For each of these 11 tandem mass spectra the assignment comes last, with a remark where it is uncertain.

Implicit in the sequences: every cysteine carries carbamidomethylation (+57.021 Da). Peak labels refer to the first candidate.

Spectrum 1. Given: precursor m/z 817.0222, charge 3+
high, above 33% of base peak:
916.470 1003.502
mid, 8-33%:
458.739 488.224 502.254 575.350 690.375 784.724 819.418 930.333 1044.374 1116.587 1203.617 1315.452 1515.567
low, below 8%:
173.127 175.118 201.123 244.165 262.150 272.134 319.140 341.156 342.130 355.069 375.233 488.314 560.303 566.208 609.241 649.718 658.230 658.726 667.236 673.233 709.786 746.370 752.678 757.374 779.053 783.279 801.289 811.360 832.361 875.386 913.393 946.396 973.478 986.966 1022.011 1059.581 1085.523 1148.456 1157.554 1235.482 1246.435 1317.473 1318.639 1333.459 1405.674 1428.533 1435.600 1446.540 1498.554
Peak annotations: 175.12 (y(1)) | 262.15 (y(2)) | 375.23 (y(3)) | 488.31 (y(4)) | 575.35 (y(5)) | 690.38 (y(6)) | 819.42 (y(7)) | 916.47 (y(8)) | 458.74 (y(8)++) | 1003.50 (y(9)) | 502.25 (y(9)++) | 1116.59 (y(10)) | 1203.62 (y(11)) | 1318.64 (y(12)) | 1405.67 (y(13)) | 272.13 (b(2)) | 673.23 (b(5)) | 801.29 (b(6)) | 930.33 (b(7)) | 1044.37 (b(8)) | 566.21 (b(9)++) | 1246.44 (b(10)) | 1333.46 (b(11)) | 667.24 (b(11)++) | 1446.54 (b(12)) | 341.16 (b(3)-H3PO4) | 488.22 (b(4)-H3PO4) | 783.28 (b(6)-H2O) | 832.36 (b(7)-H3PO4) | 946.40 (b(8)-H3PO4) | 1148.46 (b(10)-H3PO4) | 1235.48 (b(11)-H3PO4) | 1315.45 (b(11)-H2O) | 658.23 (b(11)-H2O++) | 658.73 (b(11)-NH3++) | 1428.53 (b(12)-H2O) | 1435.60 (b(13)-H3PO4) | 1515.57 (b(13)-H2O) | 173.13 (internal-SL-CO) | 201.12 (internal-SL) | 342.13 (internal-PED)
ID: RDS(ph)FSQENSDSLSPEDSILSR (strong, 95%)
Share of listed intensity explained: 82%

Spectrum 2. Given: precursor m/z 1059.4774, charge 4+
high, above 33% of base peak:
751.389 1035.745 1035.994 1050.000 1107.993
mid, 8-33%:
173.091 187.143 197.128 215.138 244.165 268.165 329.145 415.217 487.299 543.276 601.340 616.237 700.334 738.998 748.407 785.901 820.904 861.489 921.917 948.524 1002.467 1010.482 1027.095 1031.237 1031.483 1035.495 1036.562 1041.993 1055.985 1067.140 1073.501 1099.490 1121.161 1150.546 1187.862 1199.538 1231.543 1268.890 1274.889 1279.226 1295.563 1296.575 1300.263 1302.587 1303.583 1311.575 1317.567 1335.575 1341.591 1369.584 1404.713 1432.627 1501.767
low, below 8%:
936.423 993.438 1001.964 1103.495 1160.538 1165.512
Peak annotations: 244.17 (y(2)) | 487.30 (y(4)) | 601.34 (y(5)) | 748.41 (y(6)) | 861.49 (y(7)) | 948.52 (y(8)) | 1404.71 (y(13)) | 1501.77 (y(14)) | 751.39 (y(14)++) | 921.92 (y(17)++) | 1107.99 (y(21)++) | 739.00 (y(21)+++) | 1295.56 (y(25)++) | 1121.16 (y(31)+++) | 1187.86 (y(33)+++) | 1231.54 (y(34)+++) | 215.14 (b(2)) | 415.22 (b(4)) | 543.28 (b(5)) | 785.90 (y(15)-H3PO4++) | 1010.48 (y(20)-H3PO4++) | 197.13 (b(2)-H2O) | 268.17 (b(3)-H2O) | 187.14 (a(2)) | 173.09 (internal-TA) | 329.15 (internal-AEQ)
ID: LTAEQMSLYHQNTQSSSNPGSMSSS(ph)PPNSASSIFNSRPK (moderate, 80%) or LTAEQMSLYHQNTQSSSNPGSMS(ph)SSPPNSASSIFNSRPK (very weak, 10%)
Too few site-determining ions to place the modification firmly.

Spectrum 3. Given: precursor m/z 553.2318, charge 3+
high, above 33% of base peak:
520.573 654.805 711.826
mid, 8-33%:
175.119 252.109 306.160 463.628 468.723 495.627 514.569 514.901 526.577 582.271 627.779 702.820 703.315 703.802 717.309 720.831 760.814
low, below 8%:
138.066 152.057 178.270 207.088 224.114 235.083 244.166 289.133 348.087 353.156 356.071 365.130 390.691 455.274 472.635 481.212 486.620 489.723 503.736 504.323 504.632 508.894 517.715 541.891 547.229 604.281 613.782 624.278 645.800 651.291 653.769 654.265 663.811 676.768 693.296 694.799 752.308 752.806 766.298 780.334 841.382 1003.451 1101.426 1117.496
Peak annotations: 175.12 (y(1)) | 306.16 (y(2)) | 582.27 (y(4)) | 517.72 (y(7)++) | 760.81 (y(12)++) | 252.11 (b(2)) | 353.16 (b(3)) | 624.28 (b(6)) | 390.69 (b(7)++) | 676.77 (b(11)++) | 289.13 (y(2)-NH3) | 651.29 (y(5)-H3PO4) | 780.33 (y(6)-H3PO4) | 468.72 (y(7)-H3PO4++) | 604.28 (y(10)-H3PO4++) | 654.81 (y(11)-H3PO4++) | 711.83 (y(12)-H3PO4++) | 752.31 (y(12)-NH3++) | 235.08 (b(2)-NH3) | 489.72 (b(9)-H3PO4++) | 627.78 (b(11)-H3PO4++) | 693.30 (b(12)-H3PO4++) | 224.11 (a(2)) | 520.57 (parent-H3PO4+++) | 547.23 (parent-H2O+++) | 752.81 (y(12)-NH3++ isotope)
ID: HNTVGDRES(ph)FEMR (very strong, 99%)
Share of listed intensity explained: 63%

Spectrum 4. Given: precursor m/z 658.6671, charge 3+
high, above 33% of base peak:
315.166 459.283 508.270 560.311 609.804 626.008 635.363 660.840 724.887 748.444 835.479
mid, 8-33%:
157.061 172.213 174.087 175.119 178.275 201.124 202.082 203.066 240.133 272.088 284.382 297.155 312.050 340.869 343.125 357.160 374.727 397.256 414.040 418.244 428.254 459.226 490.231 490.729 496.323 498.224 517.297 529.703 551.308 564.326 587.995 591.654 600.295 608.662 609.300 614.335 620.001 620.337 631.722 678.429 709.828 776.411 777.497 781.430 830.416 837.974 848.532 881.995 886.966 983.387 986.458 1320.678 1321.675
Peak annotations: 175.12 (y(1)) | 564.33 (y(4)) | 635.36 (y(5)) | 748.44 (y(6)) | 374.73 (y(6)++) | 835.48 (y(7)) | 418.24 (y(7)++) | 709.83 (y(12)++) | 830.42 (y(14)++) | 886.97 (y(15)++) | 202.08 (b(2)) | 315.17 (b(3)) | 428.25 (b(4)) | 1320.68 (y(12)-H3PO4) | 660.84 (y(12)-H3PO4++) | 724.89 (y(13)-H3PO4++) | 781.43 (y(14)-H3PO4++) | 837.97 (y(15)-H3PO4++) | 297.16 (b(3)-H2O) | 174.09 (a(2)) | 626.01 (parent-H3PO4+++) | 201.12 (internal-SL) | 1321.68 (y(12)-H3PO4 isotope)
ID: NSLIKPMS(ph)STSLANFKR (weak, 50%) or NSLIKPMSS(ph)TSLANFKR (weak, 40%) or NSLIKPMSST(ph)SLANFKR (very weak, 10%)
Too few site-determining ions to place the modification firmly.

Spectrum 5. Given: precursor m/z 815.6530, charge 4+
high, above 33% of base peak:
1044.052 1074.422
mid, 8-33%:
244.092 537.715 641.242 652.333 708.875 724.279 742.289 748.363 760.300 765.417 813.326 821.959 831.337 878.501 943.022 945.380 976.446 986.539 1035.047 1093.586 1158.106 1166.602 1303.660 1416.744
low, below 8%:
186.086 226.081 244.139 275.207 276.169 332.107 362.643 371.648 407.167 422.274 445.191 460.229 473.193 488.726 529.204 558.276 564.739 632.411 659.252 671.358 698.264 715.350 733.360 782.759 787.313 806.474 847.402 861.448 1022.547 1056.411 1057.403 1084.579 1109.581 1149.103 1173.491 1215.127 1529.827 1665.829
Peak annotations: 275.21 (y(2)) | 422.27 (y(3)) | 632.41 (y(5)) | 806.47 (y(7)) | 1022.55 (y(9)) | 1109.58 (y(10)) | 1166.60 (y(11)) | 1303.66 (y(12)) | 652.33 (y(12)++) | 1416.74 (y(13)) | 708.88 (y(13)++) | 1529.83 (y(14)) | 765.42 (y(14)++) | 821.96 (y(15)++) | 878.50 (y(16)++) | 943.02 (y(17)++) | 986.54 (y(18)++) | 1044.05 (y(19)++) | 1093.59 (y(20)++) | 1158.11 (y(21)++) | 1215.13 (y(22)++) | 244.14 (b(2)) | 659.25 (b(5)) | 760.30 (b(6)) | 831.34 (b(7)) | 945.38 (b(8)) | 473.19 (b(8)++) | 1074.42 (b(9)) | 537.72 (b(9)++) | 1173.49 (b(10)) | 1035.05 (y(19)-H2O++) | 1084.58 (y(20)-H2O++) | 1149.10 (y(21)-H2O++) | 460.23 (b(4)-H3PO4) | 641.24 (b(5)-H2O) | 742.29 (b(6)-H2O) | 371.65 (b(6)-H2O++) | 733.36 (b(7)-H3PO4) | 813.33 (b(7)-H2O) | 407.17 (b(7)-H2O++) | 847.40 (b(8)-H3PO4) | 976.45 (b(9)-H3PO4) | 1056.41 (b(9)-H2O) | 1057.40 (b(9)-NH3) | 488.73 (b(9)-H3PO4++) | 529.20 (b(9)-NH3++) | 186.09 (internal-AN) | 226.08 (internal-NE-H2O) | 244.09 (internal-NE) | 276.17 (internal-FK) | 332.11 (internal-DSE) | 445.19 (internal-DSEI)
ID: RSS(ph)FTTANEVDSEILLLHGSSESSPIFKK (moderate, 80%) or RS(ph)SFTTANEVDSEILLLHGSSESSPIFKK (very weak, 15%)
Too few site-determining ions to place the modification firmly.

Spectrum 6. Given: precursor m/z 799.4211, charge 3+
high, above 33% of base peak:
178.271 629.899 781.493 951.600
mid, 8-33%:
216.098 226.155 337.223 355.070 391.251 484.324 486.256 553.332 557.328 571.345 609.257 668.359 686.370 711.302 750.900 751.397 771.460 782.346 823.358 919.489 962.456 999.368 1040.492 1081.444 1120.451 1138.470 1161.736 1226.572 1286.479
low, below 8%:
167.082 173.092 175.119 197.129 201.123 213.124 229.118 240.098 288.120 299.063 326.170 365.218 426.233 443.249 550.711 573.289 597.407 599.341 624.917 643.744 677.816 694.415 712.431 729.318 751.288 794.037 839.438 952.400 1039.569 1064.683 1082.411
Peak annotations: 175.12 (y(1)) | 484.32 (y(4)) | 597.41 (y(5)) | 781.49 (y(7)) | 391.25 (y(7)++) | 951.60 (y(9)) | 1064.68 (y(10)) | 1161.74 (y(11)) | 629.90 (y(12)++) | 226.16 (b(2)) | 823.36 (b(7)) | 952.40 (b(8)) | 1081.44 (b(9)) | 1138.47 (b(10)) | 1040.49 (b(10)-H3PO4) | 1120.45 (b(10)-H2O) | 609.26 (b(11)-H2O++) | 197.13 (internal-PV) | 201.12 (internal-SL) | 365.22 (internal-GPPI)
ID: KPS(ph)TSLEEEGPPIGLPSIPVLR (weak, 40%) or KPSTS(ph)LEEEGPPIGLPSIPVLR (weak, 40%) or KPST(ph)SLEEEGPPIGLPSIPVLR (very weak, 15%)
Too few site-determining ions to place the modification firmly.

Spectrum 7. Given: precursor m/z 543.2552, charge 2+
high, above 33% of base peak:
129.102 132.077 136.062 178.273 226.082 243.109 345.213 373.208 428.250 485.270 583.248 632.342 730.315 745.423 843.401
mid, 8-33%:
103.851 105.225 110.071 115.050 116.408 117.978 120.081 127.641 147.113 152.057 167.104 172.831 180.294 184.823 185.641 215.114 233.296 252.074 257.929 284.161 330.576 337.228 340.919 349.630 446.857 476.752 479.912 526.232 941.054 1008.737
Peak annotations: 147.11 (y(1)) | 345.21 (y(3)) | 526.23 (y(4)) | 583.25 (y(5)) | 730.32 (y(6)) | 843.40 (y(7)) | 243.11 (b(2)) | 129.10 (y(1)-H2O) | 428.25 (y(4)-H3PO4) | 485.27 (y(5)-H3PO4) | 632.34 (y(6)-H3PO4) | 745.42 (y(7)-H3PO4) | 226.08 (b(2)-NH3) | 215.11 (a(2)) | 120.08 (imm. F)
ID: NQLFGT(ph)PTK (strong, 95%)
Share of listed intensity explained: 52%

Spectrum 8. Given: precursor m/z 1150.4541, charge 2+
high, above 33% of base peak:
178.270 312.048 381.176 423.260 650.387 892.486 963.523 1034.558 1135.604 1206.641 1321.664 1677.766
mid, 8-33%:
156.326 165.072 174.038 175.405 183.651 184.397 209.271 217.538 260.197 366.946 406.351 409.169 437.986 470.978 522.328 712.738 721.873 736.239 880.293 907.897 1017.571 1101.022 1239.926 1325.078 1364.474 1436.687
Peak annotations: 260.20 (y(2)) | 423.26 (y(3)) | 522.33 (y(4)) | 650.39 (y(5)) | 892.49 (y(7)) | 963.52 (y(8)) | 1034.56 (y(9)) | 1135.60 (y(10)) | 1206.64 (y(11)) | 1321.66 (y(12)) | 1436.69 (y(13)) | 1677.77 (y(16)-H3PO4)
ID: EES(ph)VGS(ph)DDDATAANQQVYLK (very strong, 99%)
Share of listed intensity explained: 48%

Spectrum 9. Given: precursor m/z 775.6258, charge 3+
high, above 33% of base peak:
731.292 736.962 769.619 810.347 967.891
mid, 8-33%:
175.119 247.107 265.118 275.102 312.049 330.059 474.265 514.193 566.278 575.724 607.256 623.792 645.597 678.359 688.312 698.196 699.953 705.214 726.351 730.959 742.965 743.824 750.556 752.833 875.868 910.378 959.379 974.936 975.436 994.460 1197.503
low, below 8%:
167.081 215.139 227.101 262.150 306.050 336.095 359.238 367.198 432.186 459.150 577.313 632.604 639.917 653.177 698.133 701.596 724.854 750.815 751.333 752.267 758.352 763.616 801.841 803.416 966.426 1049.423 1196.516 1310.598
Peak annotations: 175.12 (y(1)) | 359.24 (y(3)) | 577.31 (y(5)) | 678.36 (y(6)) | 566.28 (y(9)++) | 623.79 (y(10)++) | 688.31 (y(11)++) | 752.83 (y(12)++) | 810.35 (y(13)++) | 875.87 (y(14)++) | 639.92 (y(15)+++) | 743.82 (y(12)-H2O++) | 801.84 (y(13)-NH3++) | 910.38 (y(15)-H3PO4++) | 967.89 (y(16)-H3PO4++) | 1049.42 (y(17)-H3PO4++) | 275.10 (b(2)-H2O) | 265.12 (a(2)) | 742.97 (parent-H3PO4+++) | 769.62 (parent-H2O+++)
ID: EYDS(ph)MDEEDCRHTMSAIR (very strong, 99%)
Share of listed intensity explained: 43%

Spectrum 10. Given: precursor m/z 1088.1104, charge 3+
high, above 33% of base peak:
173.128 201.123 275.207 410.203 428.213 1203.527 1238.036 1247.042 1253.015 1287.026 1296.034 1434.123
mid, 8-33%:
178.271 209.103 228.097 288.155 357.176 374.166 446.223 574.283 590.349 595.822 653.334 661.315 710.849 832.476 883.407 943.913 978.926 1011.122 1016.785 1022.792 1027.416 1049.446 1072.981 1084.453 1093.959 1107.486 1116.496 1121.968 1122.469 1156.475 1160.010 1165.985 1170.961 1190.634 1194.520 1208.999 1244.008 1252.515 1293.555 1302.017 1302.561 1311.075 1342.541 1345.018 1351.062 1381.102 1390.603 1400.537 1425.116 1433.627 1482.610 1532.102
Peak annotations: 275.21 (y(2)) | 590.35 (y(5)) | 832.48 (y(7)) | 1190.63 (y(10)) | 595.82 (y(10)++) | 653.33 (y(11)++) | 710.85 (y(12)++) | 883.41 (y(15)++) | 1170.96 (y(20)++) | 1345.02 (y(24)++) | 201.12 (b(2)) | 288.16 (b(3)) | 446.22 (b(5)) | 574.28 (b(6)) | 661.32 (b(7)) | 1121.97 (y(20)-H3PO4++) | 1209.00 (y(22)-H3PO4++) | 1252.52 (y(23)-H3PO4++) | 1296.03 (y(24)-H3PO4++) | 1400.54 (y(25)-NH3++) | 1482.61 (y(28)-H3PO4++) | 357.18 (b(4)-H2O) | 428.21 (b(5)-H2O) | 173.13 (a(2)) | 374.17 (internal-SSAQ) | 1122.47 (y(20)-H3PO4++ isotope) | 1253.02 (y(23)-H3PO4++ isotope)
ID: SLSSAQSSSSGPS(ph)SS(ph)SEEDDSRDIESLDKK (very weak, 30%) or SLSSAQSSSSGPS(ph)S(ph)SSEEDDSRDIESLDKK (very weak, 25%) or SLSSAQSSSSGPSS(ph)S(ph)SEEDDSRDIESLDKK (very weak, 20%) or SLSSAQSSSSGPS(ph)SSS(ph)EEDDSRDIESLDKK (very weak, 5%)
Too few site-determining ions to place the modification firmly.

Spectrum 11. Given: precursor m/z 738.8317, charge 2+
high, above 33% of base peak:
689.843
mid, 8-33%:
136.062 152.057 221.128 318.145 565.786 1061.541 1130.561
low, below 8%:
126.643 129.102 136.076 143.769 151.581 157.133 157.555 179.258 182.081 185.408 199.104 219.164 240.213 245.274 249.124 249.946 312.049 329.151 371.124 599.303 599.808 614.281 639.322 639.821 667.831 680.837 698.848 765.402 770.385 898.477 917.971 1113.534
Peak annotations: 182.08 (y(1)) | 329.15 (y(2)) | 614.28 (y(5)) | 770.39 (y(6)) | 898.48 (y(7)) | 1061.54 (y(8)) | 249.12 (b(2)) | 1130.56 (y(9)-H3PO4) | 565.79 (y(9)-H3PO4++) | 639.32 (y(10)-H3PO4++) | 318.15 (b(3)-H3PO4) | 765.40 (b(6)-H3PO4) | 599.30 (b(10)-H3PO4++) | 221.13 (a(2)) | 689.84 (parent-H3PO4++) | 136.08 (imm. Y) | 599.81 (b(10)-H3PO4++ isotope) | 639.82 (y(10)-H3PO4++ isotope)
ID: TFS(ph)YKRPSTFY (very strong, 99%)
Share of listed intensity explained: 75%

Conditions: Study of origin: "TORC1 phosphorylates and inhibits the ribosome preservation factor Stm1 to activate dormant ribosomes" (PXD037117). Species listed for the study: Saccharomyces cerevisiae and Homo sapiens. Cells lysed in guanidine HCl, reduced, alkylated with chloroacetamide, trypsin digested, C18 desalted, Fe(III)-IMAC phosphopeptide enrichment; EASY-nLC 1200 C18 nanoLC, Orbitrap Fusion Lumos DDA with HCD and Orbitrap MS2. What were the spectra measured on? Orbitrap Fusion Lumos.